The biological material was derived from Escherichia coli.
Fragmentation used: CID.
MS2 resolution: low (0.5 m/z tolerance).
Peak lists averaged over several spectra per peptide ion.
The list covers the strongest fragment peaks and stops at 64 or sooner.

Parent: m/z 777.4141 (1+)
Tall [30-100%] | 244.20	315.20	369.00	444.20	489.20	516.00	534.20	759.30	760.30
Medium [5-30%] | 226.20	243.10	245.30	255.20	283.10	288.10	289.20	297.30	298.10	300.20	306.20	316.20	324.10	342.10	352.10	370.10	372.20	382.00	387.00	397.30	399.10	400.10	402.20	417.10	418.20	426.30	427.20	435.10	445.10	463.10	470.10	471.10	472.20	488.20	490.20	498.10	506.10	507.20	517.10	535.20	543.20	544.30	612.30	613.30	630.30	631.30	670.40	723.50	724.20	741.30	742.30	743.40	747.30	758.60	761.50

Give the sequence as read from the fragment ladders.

Precursor m/z = 777.4141, charge = 1+, neutral mass = 776.407 Da.

From the C-terminus, the y series, with water plus one proton (19.018) as its origin:
y2 244.20: +225.18 = a mass that would fit K/Q + P
y3 315.20: +71.00 = A
y4 444.20: +129.00 = E
y5 543.20: +99.00 = V
y6 630.30: +87.10 = S
From the last y ion to the whole peptide (MH+): 147.11 = F

b series (read from the N-terminus; start 1.007, a proton):
b 463.10: +462.09 = an open gap
b 534.20: +71.10 = A
Delta (MH+ - H2O - last b): 225.20 = a mass that would fit K/Q + P

Sequence with mass gaps: FSVEA{225.18}.

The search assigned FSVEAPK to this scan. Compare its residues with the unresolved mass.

PK weighs 225.148, for the gap of 225.18.
The peptide's calculated mass is 776.407 Da.

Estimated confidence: 99%
Peak labels: 759.30 = precursor-18; 315.20 = y3; 244.20 = y2; 444.20 = y4; 534.20 = b5; 543.20 = y5; 298.10 = y3-17; 226.20 = y2-18; 463.10 = b4; 630.30 = y6; 613.30 = b6-18; 544.30 = y5 isotope; 535.20 = b5 isotope; 306.20 = a3